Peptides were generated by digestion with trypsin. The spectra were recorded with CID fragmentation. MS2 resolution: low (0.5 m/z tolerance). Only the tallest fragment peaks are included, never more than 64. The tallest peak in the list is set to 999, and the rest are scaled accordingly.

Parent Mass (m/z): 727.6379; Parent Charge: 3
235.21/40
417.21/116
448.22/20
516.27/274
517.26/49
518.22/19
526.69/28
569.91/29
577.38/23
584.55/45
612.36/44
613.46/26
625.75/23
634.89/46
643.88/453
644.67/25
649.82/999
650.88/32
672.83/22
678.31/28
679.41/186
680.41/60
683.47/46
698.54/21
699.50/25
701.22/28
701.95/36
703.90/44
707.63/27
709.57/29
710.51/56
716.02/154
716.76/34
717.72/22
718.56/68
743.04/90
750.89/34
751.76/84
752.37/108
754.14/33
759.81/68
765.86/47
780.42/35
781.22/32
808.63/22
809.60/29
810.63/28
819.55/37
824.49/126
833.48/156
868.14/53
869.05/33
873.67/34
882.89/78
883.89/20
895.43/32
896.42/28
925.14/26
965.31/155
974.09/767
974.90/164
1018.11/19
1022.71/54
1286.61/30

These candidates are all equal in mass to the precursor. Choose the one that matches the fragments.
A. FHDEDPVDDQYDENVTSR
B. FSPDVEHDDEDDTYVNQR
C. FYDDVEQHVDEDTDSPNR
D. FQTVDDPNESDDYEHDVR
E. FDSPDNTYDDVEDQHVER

Answer: B, FSPDVEHDDEDDTYVNQR.

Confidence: 99%
Explained peaks: 235.21 b2 | 417.21 y3 | 516.27 y4 | 517.26 y4 isotope | 643.88 b11 2+ | 649.82 y16 3+ | 679.41 y5 | 680.41 y5 isotope | 701.22 b12 2+ | 743.04 b13-H2O 2+ | 751.76 b13 2+ | 780.42 y6 | 824.49 b14-H2O 2+ | 833.48 b14 2+ | 868.14 y14 2+ | 882.89 b15 2+ | 895.43 y7 | 965.31 y16-H2O 2+ or y16-NH3 2+ | 974.09 y16 2+ | 1286.61 b11